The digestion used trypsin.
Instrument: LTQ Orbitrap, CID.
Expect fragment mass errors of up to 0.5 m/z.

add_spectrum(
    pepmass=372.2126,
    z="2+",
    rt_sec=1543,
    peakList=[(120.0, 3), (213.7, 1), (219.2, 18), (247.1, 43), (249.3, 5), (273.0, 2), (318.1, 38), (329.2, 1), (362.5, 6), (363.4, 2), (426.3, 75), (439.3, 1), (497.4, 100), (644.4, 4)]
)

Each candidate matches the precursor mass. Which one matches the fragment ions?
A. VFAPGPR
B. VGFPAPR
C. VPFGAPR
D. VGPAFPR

A. b and y ion matches: 8 for A, 1 for B, 1 for C and 1 for D.

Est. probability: 99%
Explained peaks: 120.0 imm(F), 219.2 a2+, 247.1 b2+, 249.3 y5++, 318.1 b3+, 329.2 y3+, 426.3 y4+, 497.4 y5+, 644.4 y6+